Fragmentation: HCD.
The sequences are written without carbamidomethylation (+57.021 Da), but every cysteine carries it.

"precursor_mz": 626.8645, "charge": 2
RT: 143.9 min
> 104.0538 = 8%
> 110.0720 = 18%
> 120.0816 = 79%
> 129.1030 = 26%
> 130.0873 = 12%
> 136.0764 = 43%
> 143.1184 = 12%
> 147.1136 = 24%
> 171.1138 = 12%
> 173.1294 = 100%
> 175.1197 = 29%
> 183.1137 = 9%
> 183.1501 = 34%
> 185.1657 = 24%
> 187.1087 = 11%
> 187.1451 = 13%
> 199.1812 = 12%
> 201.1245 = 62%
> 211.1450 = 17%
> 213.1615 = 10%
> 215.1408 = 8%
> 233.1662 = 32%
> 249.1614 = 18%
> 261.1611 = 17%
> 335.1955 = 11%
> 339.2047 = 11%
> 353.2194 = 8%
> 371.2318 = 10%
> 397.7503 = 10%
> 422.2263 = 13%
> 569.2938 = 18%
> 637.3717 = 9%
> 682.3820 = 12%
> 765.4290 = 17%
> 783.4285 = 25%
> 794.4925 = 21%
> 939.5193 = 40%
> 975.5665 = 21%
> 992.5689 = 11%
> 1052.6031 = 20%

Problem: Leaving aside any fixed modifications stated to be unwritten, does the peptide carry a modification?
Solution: The answer is no.

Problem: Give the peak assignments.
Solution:
  120.0816 imm F
  129.1030 y1-H2O
  130.0873 y1-NH3
  143.1184 internal IG-CO
  147.1136 y1
  171.1138 internal IG
  173.1294 a2
  183.1137 b2-H2O
  187.1451 internal TL-CO
  201.1245 b2
  215.1408 internal TL
  233.1662 internal LF-CO
  261.1611 internal LF
  335.1955 y3
  353.2194 b4-H2O
  371.2318 b4
  422.2263 y4
  569.2938 y5
  682.3820 y6
  783.4285 y7
  939.5193 y9
  1052.6031 y10

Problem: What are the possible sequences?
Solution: SIIGVTLFSSTK
Certainty: 99%

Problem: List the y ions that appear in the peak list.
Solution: y1, y3, y4, y5, y6, y7, y9 and y10.

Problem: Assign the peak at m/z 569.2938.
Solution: The signal at m/z 569.2938 is annotated y5: the last 5 residues (FSSTK), charge 1+.